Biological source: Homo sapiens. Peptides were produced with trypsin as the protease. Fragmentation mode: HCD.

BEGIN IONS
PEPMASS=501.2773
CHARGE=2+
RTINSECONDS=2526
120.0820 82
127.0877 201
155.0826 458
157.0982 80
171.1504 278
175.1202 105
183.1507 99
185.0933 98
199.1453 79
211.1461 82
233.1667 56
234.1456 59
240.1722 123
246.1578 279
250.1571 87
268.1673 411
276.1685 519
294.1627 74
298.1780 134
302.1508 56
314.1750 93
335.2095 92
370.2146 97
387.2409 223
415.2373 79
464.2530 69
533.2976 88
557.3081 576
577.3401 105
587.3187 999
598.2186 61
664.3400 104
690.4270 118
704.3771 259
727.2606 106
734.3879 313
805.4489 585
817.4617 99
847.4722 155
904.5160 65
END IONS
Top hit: GPLFPVDTR (prob. 99%)
Mods: none | Monoisotopic mass: 1000.5342 Da | Mass error: +5.9 ppm | Share of listed intensity explained: 53% | Residues the ladder does not order: G1-P2, P5-D7
Annotation: imm F = 120.0820; a2 = 127.0877; b2 = 155.0826; y1 = 175.1202; internal PL-CO = 183.1507; internal PL = 211.1461; a3 = 240.1722; b3-H2O = 250.1571; b3 = 268.1673; y2 = 276.1685; y5++ = 294.1627; a4 = 387.2409; b4 = 415.2373; y8-NH3++ = 464.2530; y5 = 587.3187; y6 = 734.3879; y7 = 847.4722